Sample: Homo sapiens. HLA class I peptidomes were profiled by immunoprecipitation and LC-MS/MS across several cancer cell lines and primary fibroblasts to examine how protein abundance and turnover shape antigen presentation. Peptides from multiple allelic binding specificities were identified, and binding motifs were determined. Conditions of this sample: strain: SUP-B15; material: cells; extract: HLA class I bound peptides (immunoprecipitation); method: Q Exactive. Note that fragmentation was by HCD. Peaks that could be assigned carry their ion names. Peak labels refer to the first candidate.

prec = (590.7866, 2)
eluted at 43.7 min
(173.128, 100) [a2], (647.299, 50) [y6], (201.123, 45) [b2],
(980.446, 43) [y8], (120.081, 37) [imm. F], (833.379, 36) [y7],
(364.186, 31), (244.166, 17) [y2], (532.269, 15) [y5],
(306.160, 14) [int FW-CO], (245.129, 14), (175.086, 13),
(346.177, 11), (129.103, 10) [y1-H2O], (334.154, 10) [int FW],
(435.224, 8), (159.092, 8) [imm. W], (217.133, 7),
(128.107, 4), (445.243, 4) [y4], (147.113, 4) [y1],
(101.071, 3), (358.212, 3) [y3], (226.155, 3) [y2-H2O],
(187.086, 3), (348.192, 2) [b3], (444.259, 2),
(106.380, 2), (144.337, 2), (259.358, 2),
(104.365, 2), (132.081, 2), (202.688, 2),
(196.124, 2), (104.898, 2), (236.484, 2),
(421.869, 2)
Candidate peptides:
1. TVFWN[Deamidated]SSNPK, high
Chemical formula: C54H77N13O17 | Calculated monoisotopic mass: 1179.5560 Da | Intensity explained: 78% | Cleavages seen: 8 of 9 | Organism: Homo sapiens | Measured neutral mass: 1179.559 Da